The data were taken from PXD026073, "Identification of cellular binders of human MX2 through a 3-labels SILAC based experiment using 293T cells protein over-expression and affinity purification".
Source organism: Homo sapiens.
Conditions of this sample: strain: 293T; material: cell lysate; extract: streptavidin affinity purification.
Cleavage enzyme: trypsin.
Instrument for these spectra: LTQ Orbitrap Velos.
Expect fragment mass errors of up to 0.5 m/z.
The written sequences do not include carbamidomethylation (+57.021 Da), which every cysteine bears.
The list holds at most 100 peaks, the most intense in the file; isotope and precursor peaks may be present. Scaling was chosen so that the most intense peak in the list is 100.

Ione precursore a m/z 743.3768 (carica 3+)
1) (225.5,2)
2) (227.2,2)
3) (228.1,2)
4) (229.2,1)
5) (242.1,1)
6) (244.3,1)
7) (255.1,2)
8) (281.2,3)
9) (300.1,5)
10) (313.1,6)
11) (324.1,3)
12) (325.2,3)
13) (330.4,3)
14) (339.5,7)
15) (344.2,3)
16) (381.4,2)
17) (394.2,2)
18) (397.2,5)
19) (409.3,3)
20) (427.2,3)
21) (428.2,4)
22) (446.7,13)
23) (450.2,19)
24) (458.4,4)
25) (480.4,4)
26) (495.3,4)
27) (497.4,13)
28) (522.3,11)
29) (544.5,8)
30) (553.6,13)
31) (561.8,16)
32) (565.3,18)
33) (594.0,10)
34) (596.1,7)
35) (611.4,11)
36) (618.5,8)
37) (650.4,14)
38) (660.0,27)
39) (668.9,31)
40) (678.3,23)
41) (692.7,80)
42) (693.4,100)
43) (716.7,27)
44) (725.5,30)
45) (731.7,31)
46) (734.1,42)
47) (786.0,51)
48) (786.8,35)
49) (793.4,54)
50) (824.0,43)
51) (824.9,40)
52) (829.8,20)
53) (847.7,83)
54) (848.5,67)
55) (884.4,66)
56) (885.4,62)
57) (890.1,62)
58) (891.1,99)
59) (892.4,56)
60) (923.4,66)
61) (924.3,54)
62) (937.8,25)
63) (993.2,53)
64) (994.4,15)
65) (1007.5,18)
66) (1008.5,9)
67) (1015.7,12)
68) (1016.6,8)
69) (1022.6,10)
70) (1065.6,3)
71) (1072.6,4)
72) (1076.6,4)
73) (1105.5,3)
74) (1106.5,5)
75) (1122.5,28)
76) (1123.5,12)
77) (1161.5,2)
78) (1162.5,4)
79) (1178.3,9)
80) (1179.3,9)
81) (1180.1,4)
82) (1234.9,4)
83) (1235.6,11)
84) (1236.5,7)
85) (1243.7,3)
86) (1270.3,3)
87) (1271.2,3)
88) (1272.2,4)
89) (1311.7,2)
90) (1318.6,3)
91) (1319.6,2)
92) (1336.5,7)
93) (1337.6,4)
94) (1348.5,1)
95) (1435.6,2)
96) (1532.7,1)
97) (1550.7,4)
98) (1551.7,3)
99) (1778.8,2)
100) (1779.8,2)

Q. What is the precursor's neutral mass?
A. From (m/z − 1.00728) × 3 we get 2227.109 Da.

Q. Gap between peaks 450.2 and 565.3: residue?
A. The two peaks differ by 115.1; this matches aspartate (D), residue mass 115.0.

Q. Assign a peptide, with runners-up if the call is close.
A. NR[Label:13C(6)15N(4)]LQQELDDLTVDLDHQR[Label:13C(6)15N(4)] [0.99]

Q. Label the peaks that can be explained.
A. 225.5 -> y3^2+, 281.2 -> b2, 313.1 -> y2, 394.2 -> b3, 397.2 -> y6^2+, 446.7 -> b7^2+ or y7^2+, 450.2 -> y3, 497.4 -> y8^2+, 522.3 -> b4, 553.6 -> y9^2+, 561.8 -> b9^2+, 565.3 -> y4, 611.4 -> y10^2+, 618.5 -> b10^2+, 650.4 -> b5, 660.0 -> b11-H2O^2+ or y11-H2O^2+, 668.9 -> y11^2+ or b11^2+, 678.3 -> y5, 716.7 -> y12-H2O^2+ or y12-NH3^2+, 725.5 -> y12^2+, 793.4 -> y6, 890.1 -> b15^2+, 892.4 -> y7 or b7, 993.2 -> y8, 994.4 -> y8 13C, 1007.5 -> b8, 1008.5 -> b8 13C, 1022.6 -> b17^2+, 1105.5 -> b9-NH3, 1106.5 -> y9, 1122.5 -> b9, 1123.5 -> b9 13C, 1235.6 -> b10, 1236.5 -> b10 13C, 1435.6 -> b12, 1550.7 -> b13, 1551.7 -> b13 13C, 1778.8 -> b15, 1779.8 -> b15 13C

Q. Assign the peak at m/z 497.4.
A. The peak at m/z 497.4 comes from y8^2+, that is, the last 8 residues (TVDLDHQR), charge 2+.

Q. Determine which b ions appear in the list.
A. b2, b3, b4, b5, b8, b9, b10, b12, b13, b15 and b17.